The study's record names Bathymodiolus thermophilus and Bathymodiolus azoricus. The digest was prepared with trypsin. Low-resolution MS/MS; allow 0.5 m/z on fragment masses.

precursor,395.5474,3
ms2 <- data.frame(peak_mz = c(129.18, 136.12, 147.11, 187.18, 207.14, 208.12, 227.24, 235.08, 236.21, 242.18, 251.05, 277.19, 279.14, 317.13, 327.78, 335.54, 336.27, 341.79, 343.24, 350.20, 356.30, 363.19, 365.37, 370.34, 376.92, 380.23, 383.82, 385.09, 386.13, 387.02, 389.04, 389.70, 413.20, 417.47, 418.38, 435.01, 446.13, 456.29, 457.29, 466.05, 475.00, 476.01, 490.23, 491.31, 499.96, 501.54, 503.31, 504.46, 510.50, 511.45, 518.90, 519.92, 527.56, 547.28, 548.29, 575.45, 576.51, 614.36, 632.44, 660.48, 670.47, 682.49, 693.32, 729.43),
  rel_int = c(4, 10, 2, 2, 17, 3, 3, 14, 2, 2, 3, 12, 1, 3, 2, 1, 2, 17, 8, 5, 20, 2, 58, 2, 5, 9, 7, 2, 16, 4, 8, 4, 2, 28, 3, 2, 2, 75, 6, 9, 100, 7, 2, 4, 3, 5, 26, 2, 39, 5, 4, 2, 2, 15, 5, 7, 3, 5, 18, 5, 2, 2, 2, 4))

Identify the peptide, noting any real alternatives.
{"RADLPEGELGK": 0.99}

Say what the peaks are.
456.29  b4+
365.37  y7++
503.31  y5+
356.30  y7-H2O++
632.44  y6+
341.79  b6++
277.19  b5++
343.24  b3+
457.29  b4+ 13C
491.31  b9++
729.43  y7+
370.34  b7++
504.46  y5+ 13C

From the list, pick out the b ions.
b3, b4, b5, b6, b7 and b9.